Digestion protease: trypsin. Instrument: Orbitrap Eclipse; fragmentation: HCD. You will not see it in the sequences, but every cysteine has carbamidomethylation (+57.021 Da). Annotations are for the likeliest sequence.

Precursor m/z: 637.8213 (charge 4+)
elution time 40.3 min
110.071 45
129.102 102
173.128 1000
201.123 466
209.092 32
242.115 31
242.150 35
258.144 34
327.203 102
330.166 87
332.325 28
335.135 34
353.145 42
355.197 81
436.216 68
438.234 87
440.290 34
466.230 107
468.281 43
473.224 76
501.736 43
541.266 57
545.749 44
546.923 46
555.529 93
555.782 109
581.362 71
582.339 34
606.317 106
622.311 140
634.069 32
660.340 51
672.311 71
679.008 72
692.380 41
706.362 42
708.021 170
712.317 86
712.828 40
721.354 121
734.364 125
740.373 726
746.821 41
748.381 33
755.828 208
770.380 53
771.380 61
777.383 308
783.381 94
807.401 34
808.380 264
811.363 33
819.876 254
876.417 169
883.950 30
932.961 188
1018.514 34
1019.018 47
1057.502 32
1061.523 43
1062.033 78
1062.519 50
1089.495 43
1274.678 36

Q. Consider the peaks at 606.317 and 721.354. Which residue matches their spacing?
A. It works out to 115.037, which fits aspartate (D) (residue mass 115.027).

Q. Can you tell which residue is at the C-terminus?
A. R (arginine).

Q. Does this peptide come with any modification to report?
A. No reportable modification.

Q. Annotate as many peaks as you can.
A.
mz,ion
173.128,a(2)
740.373,y(22)+++
201.123,b(2)
808.380,y(8)
819.876,y(16)++
755.828,y(15)++
932.961,y(18)++
708.021,y(21)+++
876.417,y(17)++
622.311,y(18)+++
721.354,y(7)
555.782,y(22)++++ isotope
606.317,y(6)
783.381,y(23)+++
555.529,y(22)++++
330.166,b(3)
712.317,y(14)++
355.197,internal PSGI
1062.033,y(21)++ isotope
473.224,y(9)++
679.008,y(20)+++
581.362,internal PSGILL
436.216,y(4)
546.923,y(16)+++
110.071,imm(H)
1089.495,y(11)
1061.523,y(21)++
501.736,y(10)++
468.281,internal PSGIL
746.821,y(15)-H2O++
335.135,internal GNY
258.144,internal SGI
811.363,y(16)-NH3++
242.115,internal PSG

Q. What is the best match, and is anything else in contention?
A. SLEPSGILLKSGNYSGHSDGISSSR
Conf.: firm, 99%